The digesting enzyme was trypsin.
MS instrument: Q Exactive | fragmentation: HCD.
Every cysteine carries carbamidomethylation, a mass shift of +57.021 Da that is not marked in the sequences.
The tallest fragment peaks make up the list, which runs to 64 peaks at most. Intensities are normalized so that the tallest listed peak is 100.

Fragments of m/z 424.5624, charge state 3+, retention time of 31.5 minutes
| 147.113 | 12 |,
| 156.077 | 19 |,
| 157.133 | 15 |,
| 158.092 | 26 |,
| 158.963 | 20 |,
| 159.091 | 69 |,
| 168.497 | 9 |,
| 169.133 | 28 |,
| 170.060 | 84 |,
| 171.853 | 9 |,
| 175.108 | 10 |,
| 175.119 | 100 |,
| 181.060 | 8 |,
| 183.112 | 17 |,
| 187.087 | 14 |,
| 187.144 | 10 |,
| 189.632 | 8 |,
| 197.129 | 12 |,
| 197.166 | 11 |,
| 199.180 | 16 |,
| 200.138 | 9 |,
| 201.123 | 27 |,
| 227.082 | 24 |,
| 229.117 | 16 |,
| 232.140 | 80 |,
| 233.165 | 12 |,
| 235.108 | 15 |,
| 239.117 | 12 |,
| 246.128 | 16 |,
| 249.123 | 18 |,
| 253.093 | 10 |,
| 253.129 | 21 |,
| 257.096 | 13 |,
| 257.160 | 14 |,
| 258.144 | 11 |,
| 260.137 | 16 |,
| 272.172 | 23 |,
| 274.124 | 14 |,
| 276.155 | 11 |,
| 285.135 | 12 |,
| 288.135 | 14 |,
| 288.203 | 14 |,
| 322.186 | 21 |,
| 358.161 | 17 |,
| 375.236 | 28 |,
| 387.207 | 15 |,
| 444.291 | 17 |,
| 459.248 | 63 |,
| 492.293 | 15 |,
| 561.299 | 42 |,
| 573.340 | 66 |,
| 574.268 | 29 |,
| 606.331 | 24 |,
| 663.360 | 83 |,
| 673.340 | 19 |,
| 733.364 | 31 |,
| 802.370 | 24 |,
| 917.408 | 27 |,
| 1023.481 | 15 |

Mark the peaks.
158.092  y1-NH3
169.133  b3-H2O++
175.119  y1
322.186  y2
358.161  internal LDE
459.248  y3
574.268  y4
673.340  y5
802.370  y6
917.408  y7

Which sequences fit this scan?
KLLDEVDHFR (confidence 0.99)

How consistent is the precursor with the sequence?
By calculation the m/z is 424.5629, which means an error of -1.3 ppm.